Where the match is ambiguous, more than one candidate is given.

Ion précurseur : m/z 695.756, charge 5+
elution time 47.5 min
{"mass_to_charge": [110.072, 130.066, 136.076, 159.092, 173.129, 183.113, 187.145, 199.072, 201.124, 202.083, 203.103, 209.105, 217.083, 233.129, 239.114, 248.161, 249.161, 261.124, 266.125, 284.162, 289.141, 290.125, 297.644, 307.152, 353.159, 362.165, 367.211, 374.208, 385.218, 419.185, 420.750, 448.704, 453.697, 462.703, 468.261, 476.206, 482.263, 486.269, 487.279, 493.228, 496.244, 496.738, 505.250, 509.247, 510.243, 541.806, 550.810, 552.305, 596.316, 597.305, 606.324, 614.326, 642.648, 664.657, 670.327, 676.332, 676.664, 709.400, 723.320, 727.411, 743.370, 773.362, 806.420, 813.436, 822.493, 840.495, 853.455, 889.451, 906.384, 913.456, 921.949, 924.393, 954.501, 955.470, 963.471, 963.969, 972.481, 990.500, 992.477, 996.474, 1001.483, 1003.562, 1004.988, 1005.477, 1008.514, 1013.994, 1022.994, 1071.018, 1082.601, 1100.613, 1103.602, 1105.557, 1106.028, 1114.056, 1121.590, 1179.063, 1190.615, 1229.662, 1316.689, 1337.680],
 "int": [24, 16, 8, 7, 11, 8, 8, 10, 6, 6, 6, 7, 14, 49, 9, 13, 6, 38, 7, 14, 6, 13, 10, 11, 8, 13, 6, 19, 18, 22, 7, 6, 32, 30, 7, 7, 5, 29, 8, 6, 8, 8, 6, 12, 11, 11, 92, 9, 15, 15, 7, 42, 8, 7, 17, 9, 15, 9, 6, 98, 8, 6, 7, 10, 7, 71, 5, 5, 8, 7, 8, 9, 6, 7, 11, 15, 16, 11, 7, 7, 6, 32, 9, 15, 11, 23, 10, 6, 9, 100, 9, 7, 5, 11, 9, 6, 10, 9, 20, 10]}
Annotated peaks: 110.072 imm(H), 136.076 imm(Y), 159.092 imm(W), 173.129 SL-CO internal, 183.113 SL-H2O internal, 199.072 SE-H2O internal, 201.124 SL internal, 202.083 NS internal, 203.103 TT internal, 209.105 AH internal, 217.083 SE internal, 233.129 PY-CO internal, 239.114 TH internal, 248.161 y(2), 261.124 PY internal, 290.125 b(3)-H2O, 367.211 y(3)-H2O, 374.208 PYI internal, 385.218 y(3), 420.750 y(7)++, 468.261 y(4)-H2O, 476.206 b(4)-H2O, 486.269 y(4), 541.806 y(9)-H2O++, 550.810 y(9)++, 596.316 y(5)-H2O, 597.305 y(5)-NH3, 606.324 y(10)-H2O++, 614.326 y(5), 709.400 y(6)-H2O, 727.411 y(6), 840.495 y(7), 963.969 b(18)-H2O++, 1003.562 y(8), 1071.018 b(20)-H2O++, 1082.601 y(9)-H2O, 1100.613 y(9), 1179.063 b(22)-H2O++, 1229.662 y(10), 1316.689 y(11)
Possible sequences:
  [+42.0106]-GAHWTENSLGNSLHPTVTTISEPYIIQTHTK (high)
Formula: C154H236N42O50
Cleavages seen: 10 of 30

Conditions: The sample was sourced from Homo sapiens. Peptide fragmentation: HCD.